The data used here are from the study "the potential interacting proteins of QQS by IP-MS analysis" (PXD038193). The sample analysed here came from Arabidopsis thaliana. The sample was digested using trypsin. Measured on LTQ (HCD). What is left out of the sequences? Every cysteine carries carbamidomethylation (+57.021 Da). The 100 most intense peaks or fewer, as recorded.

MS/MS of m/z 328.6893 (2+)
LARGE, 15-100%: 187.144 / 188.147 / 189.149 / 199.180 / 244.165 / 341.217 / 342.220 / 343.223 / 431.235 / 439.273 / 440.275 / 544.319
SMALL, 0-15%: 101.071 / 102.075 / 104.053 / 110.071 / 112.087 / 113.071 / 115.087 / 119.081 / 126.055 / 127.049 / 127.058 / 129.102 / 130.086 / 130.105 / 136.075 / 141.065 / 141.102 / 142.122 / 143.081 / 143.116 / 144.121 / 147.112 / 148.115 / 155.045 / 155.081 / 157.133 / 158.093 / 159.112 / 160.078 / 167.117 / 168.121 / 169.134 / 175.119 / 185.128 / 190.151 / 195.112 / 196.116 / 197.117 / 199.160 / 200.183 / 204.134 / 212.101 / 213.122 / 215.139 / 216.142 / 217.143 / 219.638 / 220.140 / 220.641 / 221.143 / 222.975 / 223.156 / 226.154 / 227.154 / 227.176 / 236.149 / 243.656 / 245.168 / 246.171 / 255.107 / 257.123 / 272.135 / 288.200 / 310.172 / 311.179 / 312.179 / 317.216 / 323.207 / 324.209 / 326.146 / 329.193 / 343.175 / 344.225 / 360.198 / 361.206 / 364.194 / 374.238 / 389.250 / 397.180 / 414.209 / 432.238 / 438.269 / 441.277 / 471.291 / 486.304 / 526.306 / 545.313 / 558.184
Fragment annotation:
147.112 y1
204.134 y2
317.216 y3
374.238 y4
471.291 y5
236.149 y5^2+
129.102 y1-18
130.086 y1-17
158.093 a2
130.105 y1-18 isotope
148.115 y1 isotope
Hits:
1. NAPGLGK, 0.90
Modified residues: none | Chemical formula: C28H49N9O9 | Calculated mass: 655.3653 Da | Mass error: -1.9 ppm | Explained intensity: 5% | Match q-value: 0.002 | Neutral mass: 655.364 Da